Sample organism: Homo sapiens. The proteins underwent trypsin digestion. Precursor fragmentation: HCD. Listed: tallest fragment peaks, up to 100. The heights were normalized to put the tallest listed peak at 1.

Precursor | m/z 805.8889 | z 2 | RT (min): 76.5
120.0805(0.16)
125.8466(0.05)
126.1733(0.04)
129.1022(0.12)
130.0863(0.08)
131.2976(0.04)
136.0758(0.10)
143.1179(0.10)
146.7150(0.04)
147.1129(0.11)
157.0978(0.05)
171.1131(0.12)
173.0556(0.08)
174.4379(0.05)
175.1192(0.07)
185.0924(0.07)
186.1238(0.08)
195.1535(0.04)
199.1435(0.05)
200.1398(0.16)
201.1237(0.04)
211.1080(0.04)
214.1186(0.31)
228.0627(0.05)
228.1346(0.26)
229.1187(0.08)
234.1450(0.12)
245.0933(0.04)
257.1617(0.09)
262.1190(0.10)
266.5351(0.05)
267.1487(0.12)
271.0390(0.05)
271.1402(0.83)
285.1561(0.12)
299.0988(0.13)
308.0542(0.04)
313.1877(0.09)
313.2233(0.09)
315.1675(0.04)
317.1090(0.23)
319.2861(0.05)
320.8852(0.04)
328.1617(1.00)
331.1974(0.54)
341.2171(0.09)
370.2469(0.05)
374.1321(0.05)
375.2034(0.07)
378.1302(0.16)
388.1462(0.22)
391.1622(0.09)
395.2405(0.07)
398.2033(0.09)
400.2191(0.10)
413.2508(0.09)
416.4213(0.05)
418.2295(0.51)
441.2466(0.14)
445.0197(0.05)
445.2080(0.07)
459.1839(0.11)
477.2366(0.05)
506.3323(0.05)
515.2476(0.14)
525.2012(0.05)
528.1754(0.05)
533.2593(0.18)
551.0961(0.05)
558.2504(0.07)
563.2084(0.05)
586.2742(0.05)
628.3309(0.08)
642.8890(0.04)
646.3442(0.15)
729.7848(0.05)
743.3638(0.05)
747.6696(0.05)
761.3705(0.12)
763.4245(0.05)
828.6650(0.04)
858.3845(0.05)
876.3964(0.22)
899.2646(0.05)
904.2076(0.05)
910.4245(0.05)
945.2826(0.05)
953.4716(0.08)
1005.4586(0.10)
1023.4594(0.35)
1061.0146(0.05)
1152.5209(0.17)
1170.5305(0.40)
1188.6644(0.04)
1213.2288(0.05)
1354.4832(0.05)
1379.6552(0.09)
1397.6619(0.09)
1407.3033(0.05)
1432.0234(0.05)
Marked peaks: 147.1129 [y1], 234.1450 [y2], 331.1974 [y3], 418.2295 [y4], 533.2593 [y5], 646.3442 [y6], 761.3705 [y7], 876.3964 [y8], 1023.4594 [y9], 1170.5305 [y10], 1397.6619 [y13], 214.1186 [b2], 271.1402 [b3], 328.1617 [b4], 441.2466 [b5], 129.1022 [y1-H2O], 130.0863 [y1-NH3], 313.1877 [y3-H2O], 400.2191 [y4-H2O], 515.2476 [y5-H2O], 628.3309 [y6-H2O], 743.3638 [y7-H2O], 858.3845 [y8-H2O], 1005.4586 [y9-H2O], 1152.5209 [y10-H2O], 1379.6552 [y13-H2O], 186.1238 [a2], 413.2508 [a5], 143.1179 [internal-IG-CO], 157.0978 [internal-SP-CO], 171.1131 [internal-IG], 185.0924 [internal-SP], 201.1237 [internal-DL-CO], 228.1346 [internal-IGG], 229.1187 [internal-DL], 341.2171 [internal-IGGI], 375.2034 [internal-GGIF], 378.1302 [internal-FDD], 525.2012 [internal-FFDD], 120.0805 [imm(F)]
Rank 1: (+43.01)-GIGGIFFDDLDSPSK
Match confidence: high
Molecular formula: C72H107N17O25; Calculated mass: 1609.7624 Da; Precursor mass error: +0.5 ppm; Share of listed intensity explained: 65%; Cleavages seen: 13 of 14; Observed mass: 1609.763 Da